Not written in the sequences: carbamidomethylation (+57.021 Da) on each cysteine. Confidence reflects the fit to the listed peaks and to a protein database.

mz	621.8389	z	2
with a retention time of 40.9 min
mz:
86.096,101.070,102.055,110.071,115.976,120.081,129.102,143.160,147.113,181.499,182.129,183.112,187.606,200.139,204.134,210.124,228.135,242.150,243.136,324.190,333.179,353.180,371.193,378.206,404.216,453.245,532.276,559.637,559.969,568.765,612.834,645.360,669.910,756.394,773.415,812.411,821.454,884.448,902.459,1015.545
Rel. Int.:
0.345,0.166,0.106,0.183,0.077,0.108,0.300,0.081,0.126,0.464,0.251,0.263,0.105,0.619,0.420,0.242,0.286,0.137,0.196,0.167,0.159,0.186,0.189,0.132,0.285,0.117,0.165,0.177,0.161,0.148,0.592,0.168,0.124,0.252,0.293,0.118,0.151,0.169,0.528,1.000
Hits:
* QVLEQLQAEGK - high, 99%
PTMs: none | Molecular formula: C53H91N15O19 | Intensity explained: 76% | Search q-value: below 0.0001 | Protein: UMP-CMP kinase (TGME49_257740, A0A125YI06) | Position in protein: 346-356 | Neutral mass: 1241.663 Da | Order not fixed by the main ion series: Q1-V2
Annotation:
L/I immonium: 86.096
a1: 101.070
E immonium: 102.055
y1-18: 129.102
y1: 147.113
a2: 200.139
y2: 204.134
b2-18: 210.124
b2: 228.135
internal-QL: 242.150
internal-LE: 243.136
b3-17: 324.190
y3: 333.179
internal-LEQ-18: 353.180
internal-LEQ: 371.193
y7-18^2: 378.206
y4: 404.216
y5: 532.276
p-18^2: 612.834
y6: 645.360
y7-17: 756.394
y7: 773.415
b7-18: 821.454
y8-18: 884.448
y8: 902.459
y9: 1015.545

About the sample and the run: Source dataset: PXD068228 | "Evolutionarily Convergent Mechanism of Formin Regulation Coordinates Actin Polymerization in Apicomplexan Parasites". Organism: Toxoplasma gondii ME49. Recorded for this sample: strain: ME49; extract: in-gel tryptic digest. Cleavage enzyme: trypsin. Note that the instrument was Orbitrap Eclipse.